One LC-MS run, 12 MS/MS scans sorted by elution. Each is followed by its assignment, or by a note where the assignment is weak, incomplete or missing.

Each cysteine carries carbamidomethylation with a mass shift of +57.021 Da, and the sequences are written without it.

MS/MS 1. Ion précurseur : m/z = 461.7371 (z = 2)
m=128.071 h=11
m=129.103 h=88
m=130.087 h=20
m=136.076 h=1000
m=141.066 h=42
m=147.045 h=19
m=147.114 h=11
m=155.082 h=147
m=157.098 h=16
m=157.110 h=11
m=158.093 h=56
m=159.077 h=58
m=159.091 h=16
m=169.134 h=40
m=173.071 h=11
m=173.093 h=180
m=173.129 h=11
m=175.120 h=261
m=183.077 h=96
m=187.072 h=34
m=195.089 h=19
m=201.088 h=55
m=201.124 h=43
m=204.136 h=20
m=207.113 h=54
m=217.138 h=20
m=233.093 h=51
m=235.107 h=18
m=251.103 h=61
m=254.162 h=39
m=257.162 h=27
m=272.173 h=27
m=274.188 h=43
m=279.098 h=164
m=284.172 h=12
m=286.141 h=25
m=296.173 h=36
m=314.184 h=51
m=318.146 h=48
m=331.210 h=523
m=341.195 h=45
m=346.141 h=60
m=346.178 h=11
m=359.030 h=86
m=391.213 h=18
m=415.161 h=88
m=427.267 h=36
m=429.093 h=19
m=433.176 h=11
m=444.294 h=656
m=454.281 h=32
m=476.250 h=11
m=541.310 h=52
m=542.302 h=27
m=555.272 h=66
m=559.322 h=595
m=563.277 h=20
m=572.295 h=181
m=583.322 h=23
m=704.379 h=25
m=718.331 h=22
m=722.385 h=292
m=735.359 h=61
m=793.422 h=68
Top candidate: EAYN[Deamidated]LGVR
Conf.: 99%
Next best: none
Explained intensity: 74% | Bonds covered: 7 of 7 | Measured neutral mass: 921.460 Da | Order not fixed by the main ion series: none
Fragment ions: 129.103 is int(GV-CO); 136.076 is imm(Y); 157.098 is int(GV); 157.110 is y1-H2O; 158.093 is y1-NH3; 173.093 is a2; 175.120 is y1; 183.077 is b2-H2O; 201.088 is b2; 207.113 is int(AY-CO); 235.107 is int(AY); 251.103 is int(YN[Deamidated]-CO); 257.162 is y2-NH3; 274.188 is y2; 279.098 is int(YN[Deamidated]); 286.141 is int(N[Deamidated]LG); 314.184 is y3-NH3; 331.210 is y3; 346.141 is b3-H2O; 427.267 is y4-NH3; 444.294 is y4; 559.322 is y5; 722.385 is y6; 793.422 is y7

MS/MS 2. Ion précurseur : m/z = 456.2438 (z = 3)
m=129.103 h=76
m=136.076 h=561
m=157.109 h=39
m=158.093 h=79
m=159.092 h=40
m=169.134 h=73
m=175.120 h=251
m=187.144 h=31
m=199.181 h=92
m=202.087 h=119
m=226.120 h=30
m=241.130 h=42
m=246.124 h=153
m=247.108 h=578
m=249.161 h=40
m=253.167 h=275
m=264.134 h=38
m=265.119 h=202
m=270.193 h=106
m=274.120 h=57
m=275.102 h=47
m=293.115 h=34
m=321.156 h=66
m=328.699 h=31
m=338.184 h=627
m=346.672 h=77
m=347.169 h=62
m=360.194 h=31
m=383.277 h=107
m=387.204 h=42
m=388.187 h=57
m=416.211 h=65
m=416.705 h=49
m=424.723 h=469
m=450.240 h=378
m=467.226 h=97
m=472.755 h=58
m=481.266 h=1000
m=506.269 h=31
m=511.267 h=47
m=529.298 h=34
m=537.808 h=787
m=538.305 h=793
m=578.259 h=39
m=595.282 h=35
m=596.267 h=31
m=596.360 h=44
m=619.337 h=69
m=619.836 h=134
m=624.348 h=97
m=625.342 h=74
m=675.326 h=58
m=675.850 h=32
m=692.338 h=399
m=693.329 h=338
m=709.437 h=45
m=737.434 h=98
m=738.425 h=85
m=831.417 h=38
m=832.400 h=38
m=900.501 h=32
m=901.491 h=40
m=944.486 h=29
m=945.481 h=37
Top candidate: Q[Deamidated]YLLRPQEYR
Conf.: 95%
Next best: none
Explained intensity: 69% | Bonds covered: 9 of 9 | Protein match: Gamma-crystallin C (CRYGC, P07315) | Measured neutral mass: 1365.710 Da | Order not fixed by the main ion series: none
Fragment ions: 136.076 is imm(Y); 157.109 is y1-H2O; 158.093 is y1-NH3; 175.120 is y1; 226.120 is int(PQ); 265.119 is a2; 270.193 is int(LR); 275.102 is b2-H2O; 293.115 is b2; 321.156 is y2-NH3; 338.184 is y2; 346.672 is y5^2; 383.277 is int(LLR); 388.187 is b3-H2O; 416.211 is y6-NH3^2; 424.723 is y6^2; 450.240 is precursor-H2O^3; 467.226 is y3; 472.755 is y7-NH3^2; 481.266 is y7^2; 506.269 is b8-H2O^2; 511.267 is int(RPQE); 529.298 is y8-NH3^2; 537.808 is y8^2; 538.305 is y8^2 isotope; 578.259 is y4-NH3; 595.282 is y4; 619.337 is y9^2; 692.338 is y5; 831.417 is y6-NH3; 900.501 is b7

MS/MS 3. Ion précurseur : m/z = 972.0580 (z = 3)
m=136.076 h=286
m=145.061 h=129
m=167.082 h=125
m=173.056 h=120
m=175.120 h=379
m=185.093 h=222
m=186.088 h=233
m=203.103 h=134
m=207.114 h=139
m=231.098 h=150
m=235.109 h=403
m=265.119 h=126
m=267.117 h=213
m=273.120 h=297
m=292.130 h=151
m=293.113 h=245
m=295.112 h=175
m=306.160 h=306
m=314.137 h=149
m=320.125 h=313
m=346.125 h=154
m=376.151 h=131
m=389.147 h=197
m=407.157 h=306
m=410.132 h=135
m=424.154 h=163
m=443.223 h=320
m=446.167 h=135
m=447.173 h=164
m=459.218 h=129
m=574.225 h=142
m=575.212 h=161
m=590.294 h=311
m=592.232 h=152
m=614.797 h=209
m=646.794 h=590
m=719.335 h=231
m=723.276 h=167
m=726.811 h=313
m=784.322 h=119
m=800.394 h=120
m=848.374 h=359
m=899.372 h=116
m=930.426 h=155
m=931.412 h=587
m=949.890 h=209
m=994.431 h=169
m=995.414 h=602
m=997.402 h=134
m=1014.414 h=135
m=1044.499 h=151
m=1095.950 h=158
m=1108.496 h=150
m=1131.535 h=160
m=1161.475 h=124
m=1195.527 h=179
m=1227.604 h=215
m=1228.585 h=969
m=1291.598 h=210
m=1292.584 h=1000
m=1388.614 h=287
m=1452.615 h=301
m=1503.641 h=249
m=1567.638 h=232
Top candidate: GDFSGQMYETTEDCPSIM[Oxidation]EQ[Deamidated]FHMR with an M+1 precursor
Conf.: 90%
Next best: none
Explained intensity: 90% | Bonds covered: 20 of 23 | Protein match: Gamma-crystallin S (CRYGS, P22914) | Measured neutral mass: 2913.152 Da (M+1 peak) | Order not fixed by the main ion series: G1-D2, G5-Q6, T11-E12
Fragment ions: 136.076 is imm(Y); 145.061 is a2; 167.082 is int(PS-H2O); 173.056 is b2; 175.120 is y1; 185.093 is int(PS); 186.088 is int(GQ); 203.103 is int(TT); 207.114 is int(FS-CO); 231.098 is int(ET); 235.109 is int(FS); 265.119 is int(YE-CO); 267.117 is int(MY-CO); 273.120 is int(SGQ); 292.130 is a3; 293.113 is int(YE); 295.112 is int(MY); 306.160 is y2; 320.125 is b3; 346.125 is int(TED); 389.147 is b4-H2O; 407.157 is b4; 424.154 is int(MYE); 443.223 is y3; 446.167 is b5-H2O; 447.173 is int(TTED); 574.225 is b6-H2O; 575.212 is b6-NH3; 590.294 is y4; 592.232 is b6; 614.797 is y10-CH4SO^2; 646.794 is y10^2; 719.335 is y5; 723.276 is b7; 726.811 is y11^2; 784.322 is y12^2; 848.374 is y6; 899.372 is y14^2; 931.412 is y7-CH4SO; 949.890 is y15^2; 995.414 is y7; 1014.414 is y16^2; 1044.499 is y8-CH4SO; 1095.950 is y17^2; 1108.496 is y8; 1131.535 is y9-CH4SO; 1161.475 is y18^2; 1195.527 is y9; 1228.585 is y10-CH4SO; 1292.584 is y10; 1388.614 is y11-CH4SO; 1452.615 is y11; 1503.641 is y12-CH4SO; 1567.638 is y12

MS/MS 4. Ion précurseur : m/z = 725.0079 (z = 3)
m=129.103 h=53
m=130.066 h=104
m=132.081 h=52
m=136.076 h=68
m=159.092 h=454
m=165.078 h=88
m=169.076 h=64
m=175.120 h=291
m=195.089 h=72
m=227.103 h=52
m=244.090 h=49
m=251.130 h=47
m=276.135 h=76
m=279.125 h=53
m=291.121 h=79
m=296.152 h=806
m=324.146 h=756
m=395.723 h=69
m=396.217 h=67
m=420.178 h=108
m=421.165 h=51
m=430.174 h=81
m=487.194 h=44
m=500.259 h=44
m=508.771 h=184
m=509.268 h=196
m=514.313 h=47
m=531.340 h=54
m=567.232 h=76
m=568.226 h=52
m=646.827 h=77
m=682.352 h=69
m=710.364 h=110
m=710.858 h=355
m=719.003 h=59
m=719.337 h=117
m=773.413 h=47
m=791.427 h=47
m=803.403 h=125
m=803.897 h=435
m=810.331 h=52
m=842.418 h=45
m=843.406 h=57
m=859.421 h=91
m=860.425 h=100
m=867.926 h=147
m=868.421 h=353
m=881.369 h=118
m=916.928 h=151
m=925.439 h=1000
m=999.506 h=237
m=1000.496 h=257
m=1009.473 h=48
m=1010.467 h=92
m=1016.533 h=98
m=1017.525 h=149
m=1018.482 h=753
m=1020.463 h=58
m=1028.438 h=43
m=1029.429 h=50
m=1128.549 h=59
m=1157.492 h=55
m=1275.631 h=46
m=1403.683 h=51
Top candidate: HWNEWGAFQ[Deamidated]PQ[Deamidated]MQSLRR
Conf.: 45%
Next best: HWNEWGAFQPQ[Deamidated]MQ[Deamidated]SLRR 35%; HWNEWGAFQ[Deamidated]PQMQ[Deamidated]SLRR 20%
The fragments leave the site open.
Protein match: Beta-crystallin B1 (CRYBB1, P53674) | Measured neutral mass: 2172.002 Da
Fragment ions under the best match: 159.092 is imm(W); 175.120 is y1; 227.103 is int(Q[Deamidated]P); 276.135 is int(GAF); 296.152 is a2; 324.146 is b2; 395.723 is y6^2; 420.178 is b3-H2O; 421.165 is b3-NH3; 430.174 is int(WNE); 487.194 is int(NEWG); 500.259 is y8-NH3^2; 508.771 is y8^2; 509.268 is y8^2 isotope; 514.313 is y4-NH3; 531.340 is y4; 567.232 is b4; 646.827 is y10^2; 682.352 is y11^2; 710.858 is y12^2; 719.003 is precursor-H2O^3; 719.337 is precursor-NH3^3; 773.413 is y6-NH3; 803.897 is y13^2; 810.331 is b6; 859.421 is y14-H2O^2; 868.421 is y14^2; 881.369 is b7; 916.928 is y15-NH3^2; 925.439 is y15^2; 999.506 is y8-NH3; 1009.473 is y16-H2O^2; 1016.533 is y8; 1018.482 is y16^2; 1028.438 is b8; 1128.549 is y9-NH3; 1157.492 is b9; 1275.631 is y10-NH3; 1403.683 is y12-NH3

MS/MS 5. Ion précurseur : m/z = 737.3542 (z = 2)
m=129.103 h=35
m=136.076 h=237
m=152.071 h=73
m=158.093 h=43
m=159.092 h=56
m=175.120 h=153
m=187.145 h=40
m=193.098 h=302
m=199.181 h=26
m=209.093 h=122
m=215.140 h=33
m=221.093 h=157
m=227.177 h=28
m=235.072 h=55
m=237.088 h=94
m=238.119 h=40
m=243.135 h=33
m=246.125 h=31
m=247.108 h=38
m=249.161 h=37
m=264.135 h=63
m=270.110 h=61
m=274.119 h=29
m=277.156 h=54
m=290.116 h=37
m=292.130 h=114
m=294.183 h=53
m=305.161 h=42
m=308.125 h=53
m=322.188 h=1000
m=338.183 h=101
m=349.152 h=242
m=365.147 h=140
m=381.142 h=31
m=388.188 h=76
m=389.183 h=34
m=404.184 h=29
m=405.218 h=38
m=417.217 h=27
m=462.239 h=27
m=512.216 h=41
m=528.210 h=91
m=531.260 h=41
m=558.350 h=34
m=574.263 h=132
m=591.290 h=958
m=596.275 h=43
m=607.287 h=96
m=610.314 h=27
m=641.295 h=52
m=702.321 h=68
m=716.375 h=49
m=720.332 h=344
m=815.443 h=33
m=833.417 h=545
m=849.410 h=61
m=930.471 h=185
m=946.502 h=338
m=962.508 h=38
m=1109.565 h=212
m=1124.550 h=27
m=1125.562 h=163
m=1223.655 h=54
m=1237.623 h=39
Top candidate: unassigned
Measured neutral mass: 1472.694 Da

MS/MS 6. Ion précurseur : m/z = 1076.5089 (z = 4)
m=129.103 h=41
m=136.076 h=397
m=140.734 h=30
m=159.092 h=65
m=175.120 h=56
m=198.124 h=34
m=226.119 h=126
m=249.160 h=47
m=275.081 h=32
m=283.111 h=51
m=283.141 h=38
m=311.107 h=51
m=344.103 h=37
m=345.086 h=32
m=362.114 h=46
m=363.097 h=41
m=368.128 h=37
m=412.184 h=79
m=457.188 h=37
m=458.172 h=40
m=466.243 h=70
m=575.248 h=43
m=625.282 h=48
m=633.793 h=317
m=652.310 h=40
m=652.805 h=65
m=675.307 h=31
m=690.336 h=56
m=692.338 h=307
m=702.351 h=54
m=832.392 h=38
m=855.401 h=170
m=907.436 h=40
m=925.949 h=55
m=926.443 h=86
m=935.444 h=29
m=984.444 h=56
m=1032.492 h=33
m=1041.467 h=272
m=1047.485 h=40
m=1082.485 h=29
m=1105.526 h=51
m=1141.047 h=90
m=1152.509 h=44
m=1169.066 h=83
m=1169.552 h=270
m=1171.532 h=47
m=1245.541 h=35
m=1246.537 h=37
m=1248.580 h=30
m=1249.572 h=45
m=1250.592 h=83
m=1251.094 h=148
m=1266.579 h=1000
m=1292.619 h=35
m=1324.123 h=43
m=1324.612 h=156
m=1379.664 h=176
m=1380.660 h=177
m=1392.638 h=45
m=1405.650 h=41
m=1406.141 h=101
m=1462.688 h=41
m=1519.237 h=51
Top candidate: none found
Measured neutral mass: 4302.006 Da

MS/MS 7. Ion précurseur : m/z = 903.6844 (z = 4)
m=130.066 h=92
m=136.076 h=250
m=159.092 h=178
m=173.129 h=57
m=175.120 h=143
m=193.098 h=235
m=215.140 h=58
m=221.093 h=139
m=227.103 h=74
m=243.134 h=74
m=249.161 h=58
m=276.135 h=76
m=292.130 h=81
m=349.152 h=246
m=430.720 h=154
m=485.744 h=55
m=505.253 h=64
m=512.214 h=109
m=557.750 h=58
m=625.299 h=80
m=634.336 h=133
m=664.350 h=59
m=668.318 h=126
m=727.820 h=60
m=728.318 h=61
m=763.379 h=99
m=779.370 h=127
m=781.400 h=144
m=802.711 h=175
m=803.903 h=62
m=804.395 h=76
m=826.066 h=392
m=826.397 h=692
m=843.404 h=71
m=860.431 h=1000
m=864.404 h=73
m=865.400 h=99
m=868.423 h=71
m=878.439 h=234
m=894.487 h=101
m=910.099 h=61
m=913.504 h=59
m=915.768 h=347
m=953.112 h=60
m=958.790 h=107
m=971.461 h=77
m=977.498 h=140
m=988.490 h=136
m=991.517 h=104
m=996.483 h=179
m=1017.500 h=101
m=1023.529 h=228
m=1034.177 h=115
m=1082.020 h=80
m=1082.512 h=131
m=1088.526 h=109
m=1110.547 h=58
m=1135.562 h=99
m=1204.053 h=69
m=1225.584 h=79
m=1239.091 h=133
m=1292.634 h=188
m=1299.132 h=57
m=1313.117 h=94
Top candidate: GYQYLLEPGDFRHWNEWGAFQPQ[Deamidated]MQ[Deamidated]SLRR
Conf.: 25%
Next best: GYQYLLEPGDFRHWNEWGAFQ[Deamidated]PQ[Deamidated]MQSLRR 20%; GYQYLLEPGDFRHWNEWGAFQ[Deamidated]PQMQ[Deamidated]SLRR 20%; GYQYLLEPGDFRHWNEWGAFQPQ[Deamidated]MQSLRR with an M+1 precursor 10%
Measured neutral mass: 3610.708 Da
Fragment ions under the best match: 136.076 is imm(Y); 159.092 is imm(W); 175.120 is y1; 193.098 is a2; 221.093 is b2; 276.135 is int(GAF); 349.152 is b3; 512.214 is b4; 625.299 is b5; 803.903 is y13^2; 826.066 is y19^3; 826.397 is y19^3 isotope; 864.404 is y20^3; 868.423 is y14^2; 915.768 is y22^3; 958.790 is y23^3; 996.483 is y24^3; 1017.500 is y8; 1034.177 is y25^3; 1088.526 is y26^3; 1292.634 is y10

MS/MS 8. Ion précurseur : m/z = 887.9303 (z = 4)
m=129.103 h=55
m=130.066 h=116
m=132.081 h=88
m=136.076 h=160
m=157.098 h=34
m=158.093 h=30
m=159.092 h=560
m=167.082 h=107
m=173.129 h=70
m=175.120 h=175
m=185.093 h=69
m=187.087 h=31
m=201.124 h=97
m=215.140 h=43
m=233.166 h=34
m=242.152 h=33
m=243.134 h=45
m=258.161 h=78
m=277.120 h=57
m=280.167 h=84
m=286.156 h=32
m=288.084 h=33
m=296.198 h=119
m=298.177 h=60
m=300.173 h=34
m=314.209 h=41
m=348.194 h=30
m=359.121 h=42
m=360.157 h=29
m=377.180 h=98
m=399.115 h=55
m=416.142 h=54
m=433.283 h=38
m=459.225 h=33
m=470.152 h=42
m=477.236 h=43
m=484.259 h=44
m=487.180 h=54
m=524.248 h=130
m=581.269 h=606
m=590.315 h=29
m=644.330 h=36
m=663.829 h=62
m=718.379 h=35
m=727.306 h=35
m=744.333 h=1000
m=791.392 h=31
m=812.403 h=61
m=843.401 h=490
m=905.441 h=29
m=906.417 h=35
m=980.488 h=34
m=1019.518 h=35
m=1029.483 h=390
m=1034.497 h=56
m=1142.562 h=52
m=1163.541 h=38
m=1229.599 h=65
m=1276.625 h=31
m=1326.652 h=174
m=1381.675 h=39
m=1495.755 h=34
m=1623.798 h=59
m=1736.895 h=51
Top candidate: ISLFEGAN[Deamidated]FKGN[Deamidated]TIEIQGDDAPSLWVYGFSDR
Conf.: 95%
Next best: none
Explained intensity: 86% | Bonds covered: 17 of 31 | Protein match: Beta-crystallin B1 (CRYBB1, P53674) | Measured neutral mass: 3547.692 Da | Order not fixed by the main ion series: I1-S2, F4-E5, G6-A7, N8-T13, I14-E15, Q17-A21, S30-D31
Fragment ions: 136.076 is imm(Y); 157.098 is int(PS-CO); 158.093 is y1-NH3; 159.092 is imm(W); 167.082 is int(PS-H2O); 173.129 is a2; 175.120 is y1; 185.093 is int(PS); 201.124 is b2; 215.140 is int(TI); 242.152 is int(IQ); 243.134 is int(IE); 258.161 is int(WV-CO); 277.120 is int(FE); 280.167 is int(PSL-H2O); 286.156 is int(WV); 288.084 is int(GDD); 296.198 is b3-H2O; 298.177 is int(PSL); 300.173 is int(LW); 314.209 is b3; 348.194 is int(SLF); 359.121 is int(GDDA); 360.157 is y3-NH3; 377.180 is y3; 416.142 is int(QGDD); 477.236 is int(SLFE); 484.259 is int(PSLW); 524.248 is y4; 581.269 is y5; 590.315 is b5; 663.829 is y11^2; 718.379 is b7; 727.306 is y6-NH3; 744.333 is y6; 812.403 is b15^2; 843.401 is y7; 1029.483 is y8; 1142.562 is y9; 1229.599 is y10; 1326.652 is y11; 1381.675 is b13; 1623.798 is b15; 1736.895 is b16

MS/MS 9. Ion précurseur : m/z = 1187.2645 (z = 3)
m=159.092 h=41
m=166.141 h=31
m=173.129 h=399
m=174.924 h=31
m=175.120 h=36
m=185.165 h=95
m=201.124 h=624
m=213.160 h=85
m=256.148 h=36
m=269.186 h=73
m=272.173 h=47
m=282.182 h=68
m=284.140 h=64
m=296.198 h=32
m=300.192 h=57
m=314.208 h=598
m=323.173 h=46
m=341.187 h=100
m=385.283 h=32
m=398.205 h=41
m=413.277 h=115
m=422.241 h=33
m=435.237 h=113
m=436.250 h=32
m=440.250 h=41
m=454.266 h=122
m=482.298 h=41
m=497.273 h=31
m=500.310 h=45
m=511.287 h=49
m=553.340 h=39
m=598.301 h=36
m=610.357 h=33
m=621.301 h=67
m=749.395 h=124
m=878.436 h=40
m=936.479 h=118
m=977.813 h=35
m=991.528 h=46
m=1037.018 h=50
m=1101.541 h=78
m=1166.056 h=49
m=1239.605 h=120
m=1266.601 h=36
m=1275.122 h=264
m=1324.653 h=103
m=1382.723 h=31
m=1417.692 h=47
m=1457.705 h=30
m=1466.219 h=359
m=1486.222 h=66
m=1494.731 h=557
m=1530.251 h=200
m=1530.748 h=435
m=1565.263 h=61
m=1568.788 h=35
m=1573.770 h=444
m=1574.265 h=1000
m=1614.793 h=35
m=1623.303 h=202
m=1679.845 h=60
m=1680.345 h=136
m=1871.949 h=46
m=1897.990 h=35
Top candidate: SIIVSAGPWVAFEQ[Deamidated]SNFRGEMFILEKGEYPR with an M+1 precursor
Conf.: 65%
Next best: SIIVSAGPWVAFEQSN[Deamidated]FRGEMFILEKGEYPR with an M+1 precursor 25%
Protein match: Beta-crystallin B1 (CRYBB1, P53674) | Measured neutral mass: 3558.772 Da (M+1 peak)
Fragment ions under the best match: 159.092 is imm(W); 173.129 is a2; 175.120 is y1; 185.165 is int(IV-CO); 201.124 is b2; 213.160 is int(IV); 256.148 is int(PW-CO); 272.173 is y2; 282.182 is int(IVS-H2O); 284.140 is int(PW); 296.198 is b3-H2O; 300.192 is int(IVS); 314.208 is b3; 385.283 is a4; 413.277 is b4; 435.237 is y3; 482.298 is b5-H2O; 500.310 is b5; 553.340 is b6-H2O; 610.357 is b7-H2O; 621.301 is y5; 749.395 is y6; 878.436 is y7; 936.479 is y15^2; 991.528 is y8; 1037.018 is y17^2; 1101.541 is y18^2; 1166.056 is y19^2; 1239.605 is y20^2; 1266.601 is y21-NH3^2; 1275.122 is y21^2; 1324.653 is y22^2; 1382.723 is y11; 1417.692 is y23^2; 1457.705 is y24-NH3^2; 1466.219 is y24^2; 1486.222 is y25-NH3^2; 1494.731 is y25^2; 1530.251 is y26^2; 1530.748 is y26^2 isotope; 1565.263 is y27-NH3^2; 1568.788 is y13; 1614.793 is y28-NH3^2; 1623.303 is y28^2; 1679.845 is y29^2; 1680.345 is y29^2 isotope; 1871.949 is y15

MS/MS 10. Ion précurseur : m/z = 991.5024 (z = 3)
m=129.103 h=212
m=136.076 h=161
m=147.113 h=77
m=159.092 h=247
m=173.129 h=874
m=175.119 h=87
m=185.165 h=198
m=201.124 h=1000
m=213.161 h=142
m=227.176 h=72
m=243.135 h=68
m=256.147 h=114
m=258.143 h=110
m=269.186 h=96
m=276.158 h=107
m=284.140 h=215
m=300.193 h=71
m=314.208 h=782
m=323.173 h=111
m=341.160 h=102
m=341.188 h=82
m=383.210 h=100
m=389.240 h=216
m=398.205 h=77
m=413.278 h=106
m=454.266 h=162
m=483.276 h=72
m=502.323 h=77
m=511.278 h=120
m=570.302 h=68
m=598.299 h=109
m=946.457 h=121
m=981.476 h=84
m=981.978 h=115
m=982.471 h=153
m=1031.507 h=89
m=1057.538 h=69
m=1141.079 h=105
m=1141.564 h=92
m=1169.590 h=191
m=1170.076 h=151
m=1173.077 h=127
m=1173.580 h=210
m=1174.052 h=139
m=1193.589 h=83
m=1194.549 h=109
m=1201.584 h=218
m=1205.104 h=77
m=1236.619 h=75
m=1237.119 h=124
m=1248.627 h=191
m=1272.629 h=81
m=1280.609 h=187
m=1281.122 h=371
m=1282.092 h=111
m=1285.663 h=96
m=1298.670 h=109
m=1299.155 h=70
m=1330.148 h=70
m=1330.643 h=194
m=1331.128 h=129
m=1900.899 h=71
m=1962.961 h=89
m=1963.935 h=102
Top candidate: SIIVSAGPWVAFEQSN[Deamidated]FRGEM[Oxidation]FILEK
Conf.: 60%
Next best: SIIVSAGPWVAFEQ[Deamidated]SNFRGEM[Oxidation]FILEK 30%
The fragments leave the site open.
Protein match: Beta-crystallin B1 (CRYBB1, P53674) | Measured neutral mass: 2971.485 Da
Fragment ions under the best match: 129.103 is y1-H2O; 147.113 is y1; 159.092 is imm(W); 173.129 is a2; 185.165 is int(IV-CO); 201.124 is b2; 213.161 is int(IV); 227.176 is int(II); 243.135 is int(LE); 256.147 is int(PW-CO); 258.143 is y2-H2O; 276.158 is y2; 284.140 is int(PW); 300.193 is int(IVS); 314.208 is b3; 341.160 is int(GPW); 383.210 is int(PWV); 389.240 is y3; 413.278 is b4; 502.323 is y4; 946.457 is y15^2; 981.978 is y16^2; 982.471 is y16^2 isotope; 1031.507 is y17^2; 1141.079 is y19-CH4SO^2; 1169.590 is y20-CH4SO^2; 1173.077 is y19^2; 1173.580 is y19^2 isotope; 1201.584 is y20^2; 1205.104 is y21-CH4SO^2; 1237.119 is y21^2; 1248.627 is y22-CH4SO^2; 1280.609 is y22^2; 1285.663 is y10; 1330.148 is y23^2; 1330.643 is y23^2 isotope; 1962.961 is y16

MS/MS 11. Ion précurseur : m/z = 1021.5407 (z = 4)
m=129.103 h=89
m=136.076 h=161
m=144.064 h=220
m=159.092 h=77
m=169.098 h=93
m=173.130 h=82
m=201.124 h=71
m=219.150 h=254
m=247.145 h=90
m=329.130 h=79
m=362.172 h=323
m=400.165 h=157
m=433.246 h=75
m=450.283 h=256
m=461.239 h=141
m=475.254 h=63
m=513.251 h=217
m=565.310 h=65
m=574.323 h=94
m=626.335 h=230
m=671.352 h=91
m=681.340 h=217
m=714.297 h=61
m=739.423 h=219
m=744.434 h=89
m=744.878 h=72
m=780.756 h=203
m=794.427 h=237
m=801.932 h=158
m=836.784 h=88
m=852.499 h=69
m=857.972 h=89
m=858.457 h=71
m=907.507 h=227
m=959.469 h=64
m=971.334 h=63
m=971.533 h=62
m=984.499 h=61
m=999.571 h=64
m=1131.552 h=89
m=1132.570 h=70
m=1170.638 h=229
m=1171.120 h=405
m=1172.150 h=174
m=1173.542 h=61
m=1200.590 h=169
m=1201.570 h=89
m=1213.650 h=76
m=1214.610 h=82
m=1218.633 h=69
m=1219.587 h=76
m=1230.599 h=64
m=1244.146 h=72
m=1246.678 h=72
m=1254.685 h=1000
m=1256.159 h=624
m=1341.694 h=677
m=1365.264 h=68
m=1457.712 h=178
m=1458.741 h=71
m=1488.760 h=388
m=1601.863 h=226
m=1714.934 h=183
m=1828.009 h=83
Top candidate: FVDVLGLEEESLGSVPAPACALLLLFPLTAQHEN[Deamidated]FRK with an M+1 precursor
Conf.: 90%
Next best: none
Explained intensity: 61% | Bonds covered: 16 of 36 | Protein match: Ubiquitin carboxyl-terminal hydrolase isozyme L1 (UCHL1, P09936) | Measured neutral mass: 4082.134 Da (M+1 peak) | Order not fixed by the main ion series: F1-V2, G6-L7, S11-V15, P16-A17, P18-L22, P27-A30, Q31-E33, F35-K37
Fragment ions: 129.103 is y1-H2O; 169.098 is int(PA); 173.130 is int(SL-CO); 201.124 is int(SL); 219.150 is a2; 247.145 is b2; 329.130 is int(PAC); 362.172 is b3; 400.165 is int(APAC); 433.246 is a4; 450.283 is y3; 461.239 is b4; 513.251 is int(PACAL); 565.310 is y4; 574.323 is b5; 626.335 is int(PACALL); 671.352 is y11^2; 744.434 is b7; 744.878 is y12^2; 780.756 is y20^3; 836.784 is y22^3; 857.972 is y14^2; 959.469 is y7; 984.499 is b9-H2O; 1131.552 is b10; 1170.638 is y20^2; 1200.590 is b11-H2O; 1254.685 is y22^2; 1341.694 is y11; 1457.712 is b14-H2O; 1488.760 is y12; 1601.863 is y13; 1714.934 is y14; 1828.009 is y15

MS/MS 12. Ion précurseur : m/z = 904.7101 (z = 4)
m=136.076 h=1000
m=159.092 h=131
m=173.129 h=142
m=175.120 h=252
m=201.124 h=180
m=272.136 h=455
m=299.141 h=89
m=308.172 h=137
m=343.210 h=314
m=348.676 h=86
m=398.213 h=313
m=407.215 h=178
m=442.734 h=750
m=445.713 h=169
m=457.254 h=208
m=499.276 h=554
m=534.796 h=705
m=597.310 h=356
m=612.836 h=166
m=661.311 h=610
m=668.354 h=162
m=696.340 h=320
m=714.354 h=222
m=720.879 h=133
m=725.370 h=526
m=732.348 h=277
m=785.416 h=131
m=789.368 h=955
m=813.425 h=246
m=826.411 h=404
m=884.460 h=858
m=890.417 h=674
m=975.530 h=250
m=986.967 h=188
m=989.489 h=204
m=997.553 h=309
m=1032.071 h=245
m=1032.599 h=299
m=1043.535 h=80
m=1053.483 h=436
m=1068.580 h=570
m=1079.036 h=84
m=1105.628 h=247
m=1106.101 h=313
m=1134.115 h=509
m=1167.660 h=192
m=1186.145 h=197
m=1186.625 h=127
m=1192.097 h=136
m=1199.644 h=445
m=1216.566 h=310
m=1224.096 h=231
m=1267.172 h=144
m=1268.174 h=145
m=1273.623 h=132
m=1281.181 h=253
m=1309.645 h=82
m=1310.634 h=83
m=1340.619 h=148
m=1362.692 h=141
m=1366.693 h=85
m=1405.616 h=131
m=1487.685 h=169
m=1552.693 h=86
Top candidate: RN[Deamidated]GQLGSVALAVGFSLALGHLFGMYYTGAGM[Oxidation]NPAR with an M+2 precursor
Conf.: 90%
Next best: none
Explained intensity: 81% | Bonds covered: 20 of 34 | Protein match: Lens fiber major intrinsic protein (MIP, P30301) | Measured neutral mass: 3614.811 Da (M+2 peak) | Order not fixed by the main ion series: R1-N2, G3-S7, F14-H20, F22-G23, G30-M31, P33-A34
Fragment ions: 136.076 is imm(Y); 173.129 is int(SL-CO); 175.120 is y1; 201.124 is int(SL); 272.136 is b2; 308.172 is int(LGH); 343.210 is y3; 348.676 is b7-H2O^2; 398.213 is b8-H2O^2; 407.215 is b8^2; 442.734 is b9^2; 445.713 is y9^2; 457.254 is y4; 499.276 is b10^2; 534.796 is b11^2; 597.310 is y6-CH4SO; 612.836 is b13^2; 661.311 is y6; 668.354 is y7-CH4SO; 696.340 is b7-H2O; 714.354 is b7; 720.879 is b15-H2O^2; 725.370 is y8-CH4SO; 732.348 is y7; 789.368 is y8; 813.425 is b8; 884.460 is b9; 890.417 is y9; 975.530 is b20^2; 989.489 is y10-CH4SO; 997.553 is b10; 1032.071 is b21^2; 1053.483 is y10; 1068.580 is b11; 1134.115 is b23^2; 1167.660 is b12; 1192.097 is y23-CH4SO^2; 1199.644 is b24^2; 1224.096 is y23^2; 1273.623 is y24^2; 1281.181 is b25^2; 1362.692 is b26^2; 1487.685 is y14-CH4SO

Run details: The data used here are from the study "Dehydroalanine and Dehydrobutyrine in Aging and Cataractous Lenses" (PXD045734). The specimen is from Homo sapiens. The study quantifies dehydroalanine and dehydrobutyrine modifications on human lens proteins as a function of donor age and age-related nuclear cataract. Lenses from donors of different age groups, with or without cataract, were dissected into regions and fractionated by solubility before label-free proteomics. Sample details: material: lens fiber cells; extract: urea-insoluble fraction; lens region: inner nucleus. Digestion was done with trypsin. The fragmentation method was HCD, and the measurements were made on Q Exactive.